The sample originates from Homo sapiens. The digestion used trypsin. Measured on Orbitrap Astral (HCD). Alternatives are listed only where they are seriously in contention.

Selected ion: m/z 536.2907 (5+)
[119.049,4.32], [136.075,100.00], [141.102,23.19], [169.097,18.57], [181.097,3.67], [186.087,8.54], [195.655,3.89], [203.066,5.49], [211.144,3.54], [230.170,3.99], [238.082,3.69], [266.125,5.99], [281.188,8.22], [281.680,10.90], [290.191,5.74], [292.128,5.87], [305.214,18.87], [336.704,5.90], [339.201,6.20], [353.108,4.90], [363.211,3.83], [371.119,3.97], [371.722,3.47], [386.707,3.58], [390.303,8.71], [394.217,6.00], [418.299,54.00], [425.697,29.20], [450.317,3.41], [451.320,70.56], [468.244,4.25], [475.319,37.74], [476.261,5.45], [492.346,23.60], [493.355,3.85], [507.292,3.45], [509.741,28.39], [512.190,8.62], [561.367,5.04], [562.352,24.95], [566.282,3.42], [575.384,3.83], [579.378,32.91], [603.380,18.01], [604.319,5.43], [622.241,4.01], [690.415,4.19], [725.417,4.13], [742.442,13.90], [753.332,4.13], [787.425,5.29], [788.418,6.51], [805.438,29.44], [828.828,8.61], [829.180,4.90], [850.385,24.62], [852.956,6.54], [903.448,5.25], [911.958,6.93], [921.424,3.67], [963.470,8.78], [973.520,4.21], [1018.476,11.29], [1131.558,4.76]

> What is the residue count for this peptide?
A total of 18 residues.

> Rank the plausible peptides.
1. [TMTpro]-LGQSDPAPLQHQMDIYQK[TMTpro] (99%)

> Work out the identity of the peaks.
y1: 451.320
y2: 579.378
y2^2: 290.191
y3: 742.442
y3^2: 371.722
y11^2: 852.956
b1: 418.299
b2: 475.319
b3: 603.380
b4: 690.415
b5: 805.438
b7: 973.520
b14^2: 911.958
y2-18: 561.367
y2-17: 562.352
y2-17^2: 281.680
y3-17: 725.417
y3-17^2: 363.211
b5-18: 787.425
b5-17: 788.418
b14-17^2: 903.448
a1: 390.303
a3: 575.384
internal PA-28: 141.102
internal PA: 169.097
internal GQ: 186.087
internal SD: 203.066
internal PL: 211.144
internal QH: 266.125
internal YQ: 292.128
internal PLQ: 339.201
internal PLQH: 476.261
internal PAPLQ: 507.292
internal HQMD: 512.190
internal PLQHQ: 604.319
imm. Y: 136.075
cleaved tag: 305.214

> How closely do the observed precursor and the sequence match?
The calculated m/z equals 536.2911; accordingly, the error equals -0.7 ppm.

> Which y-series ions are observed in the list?
y1, y2, y3 and y11.

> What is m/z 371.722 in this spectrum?
The annotation at m/z 371.722 is y3^2, which stands for the last 3 residues (YQK), charge 2+.